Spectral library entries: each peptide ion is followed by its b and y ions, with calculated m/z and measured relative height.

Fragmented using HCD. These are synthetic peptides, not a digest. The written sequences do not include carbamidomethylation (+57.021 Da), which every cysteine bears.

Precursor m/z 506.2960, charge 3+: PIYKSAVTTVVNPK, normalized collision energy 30
147.113 290 y(1)
211.144 500 b(2)
244.166 839 y(2)
278.676 70 y(5)²⁺
329.200 80 y(6)²⁺
358.208 450 y(3)
374.207 130 b(3)
379.724 100 y(7)²⁺
380.224 240 b(7)²⁺
430.747 120 b(8)²⁺
457.277 929 y(4)
481.271 100 b(9)²⁺
502.302 110 b(4)
508.293 20 y(10)²⁺
530.805 50 b(10)²⁺
556.345 819 y(5)
572.340 200 y(11)²⁺
589.334 130 b(5)
637.361 20 b(12)²⁺
653.872 320 y(12)²⁺
657.393 999 y(6)
660.372 220 b(6)
710.414 140 y(13)²⁺
758.441 909 y(7)
759.440 519 b(7)
857.509 110 y(8)
860.488 60 b(8)
928.546 60 y(9)
961.535 50 b(9)
1015.578 200 y(10)
1060.604 20 b(10)
1143.673 20 y(11)

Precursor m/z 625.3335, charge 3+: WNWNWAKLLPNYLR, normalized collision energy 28
175.119 20 y(1)
288.203 10 y(2)
301.130 150 b(2)
331.685 230 y(5)²⁺
388.227 20 y(6)²⁺
451.266 20 y(3)
487.209 30 b(3)
493.735 10 b(7)²⁺
508.816 40 y(8)²⁺
544.335 40 y(9)²⁺
550.277 50 b(8)²⁺
565.309 40 y(4)
601.252 10 b(4)
606.819 10 b(9)²⁺
637.374 80 y(10)²⁺
662.362 999 y(5)
694.396 170 y(11)²⁺
775.446 130 y(6)
787.436 410 y(12)²⁺
844.457 300 y(13)²⁺
850.441 20 b(13)²⁺
858.368 20 b(6)
888.530 110 y(7)
986.463 20 b(7)
1016.625 40 y(8)
1087.662 30 y(9)
1099.547 60 b(8)
1212.631 20 b(9)

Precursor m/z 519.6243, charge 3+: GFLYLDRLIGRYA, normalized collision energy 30
205.097 140 b(2)
253.118 10 y(2)
318.181 50 b(3)
424.759 80 y(7)²⁺
466.241 50 y(4)
482.272 70 y(8)²⁺
538.814 330 y(9)²⁺
579.325 20 y(5)
620.346 999 y(10)²⁺
676.888 919 y(11)²⁺
692.409 10 y(6)

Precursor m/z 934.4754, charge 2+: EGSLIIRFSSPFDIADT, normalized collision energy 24
120.066 100 y(1)
235.092 140 y(2)
306.130 140 y(3)
387.187 100 b(4)
500.271 250 b(5)
725.372 999 b(13)²⁺
769.457 220 b(7)
778.362 579 y(7)
781.914 559 b(14)²⁺
817.433 220 b(15)²⁺
865.394 180 y(8)
874.946 130 b(16)²⁺
1003.557 440 b(9)
1090.589 899 b(10)
1368.679 210 y(12)
1449.737 300 b(13)
1562.821 140 b(14)

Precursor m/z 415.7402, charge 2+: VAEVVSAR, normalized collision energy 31
171.113 440 b(2)
175.119 140 y(1)
216.632 20 y(4)²⁺
246.156 50 y(2)
300.155 240 b(3)
333.188 310 y(3)
399.224 40 b(4)
432.257 559 y(4)
531.325 609 y(5)
660.367 999 y(6)
731.405 649 y(7)

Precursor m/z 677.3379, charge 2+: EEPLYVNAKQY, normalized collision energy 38
182.081 517 y(1)
259.092 999 b(2)
310.140 505 y(2)
356.145 165 b(3)
438.235 787 y(3)
443.227 165 y(7)²⁺
469.229 59 b(4)
499.769 59 y(8)²⁺
509.272 200 y(4)
548.295 118 y(9)²⁺
623.315 400 y(5)
722.383 364 y(6)
885.446 505 y(7)
998.531 223 y(8)
1095.583 153 y(9)

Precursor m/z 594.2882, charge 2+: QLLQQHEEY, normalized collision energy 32
182.081 964 y(1)
242.150 792 b(2)
311.124 57 y(2)
355.234 402 b(3)
417.175 34 y(6)²⁺
440.166 57 y(3)
473.717 92 y(7)²⁺
483.293 69 b(4)
503.751 207 b(8)²⁺
577.225 999 y(4)
705.284 333 y(5)
833.342 471 y(6)
877.453 57 b(7)
946.427 930 y(7)
1059.510 149 y(8)

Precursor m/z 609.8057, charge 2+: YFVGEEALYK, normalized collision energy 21
147.113 30 y(1)
310.176 60 y(2)
311.139 999 b(2)
410.207 190 b(3)
423.260 20 y(3)
454.740 100 y(8)²⁺
467.229 20 b(4)
494.297 20 y(4)
528.274 50 y(9)²⁺
596.271 20 b(5)
623.340 50 y(5)
752.383 50 y(6)
809.404 569 y(7)
908.472 829 y(8)
1055.541 60 y(9)